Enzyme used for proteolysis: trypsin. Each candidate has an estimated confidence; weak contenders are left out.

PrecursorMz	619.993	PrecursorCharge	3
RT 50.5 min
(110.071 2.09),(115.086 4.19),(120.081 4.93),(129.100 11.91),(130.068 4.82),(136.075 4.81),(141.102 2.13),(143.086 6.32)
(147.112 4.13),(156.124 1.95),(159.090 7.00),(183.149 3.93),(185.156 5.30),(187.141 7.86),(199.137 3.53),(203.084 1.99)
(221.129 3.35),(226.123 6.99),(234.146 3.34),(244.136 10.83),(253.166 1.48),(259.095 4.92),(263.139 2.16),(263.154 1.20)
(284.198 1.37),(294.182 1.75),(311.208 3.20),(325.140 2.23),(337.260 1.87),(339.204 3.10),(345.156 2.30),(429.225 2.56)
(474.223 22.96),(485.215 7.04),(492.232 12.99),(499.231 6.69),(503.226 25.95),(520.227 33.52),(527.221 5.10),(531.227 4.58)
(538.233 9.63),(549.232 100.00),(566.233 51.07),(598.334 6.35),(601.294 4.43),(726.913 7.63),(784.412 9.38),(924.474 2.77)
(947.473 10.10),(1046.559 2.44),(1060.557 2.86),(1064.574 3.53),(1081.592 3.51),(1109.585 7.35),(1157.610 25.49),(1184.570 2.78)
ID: AATIWGTPLYWGHAVSK, 0.90
Bond coverage: 7 of 16
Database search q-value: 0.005
Neutral mass: 1856.957 Da
Specificity: one end was not made by the enzyme
Residues whose order the peaks leave open: A1-T7, G12-V15
Fragment matches: imm(H) = 110.071, a2 = 115.086, imm(Y) = 136.075, y1 = 147.112, imm(W) = 159.090, b3-H2O = 226.123, y2 = 234.146, b4-H2O = 339.204, y6 = 598.334, y7 = 784.412, y8 = 947.473, y9 = 1060.557, y10 = 1157.610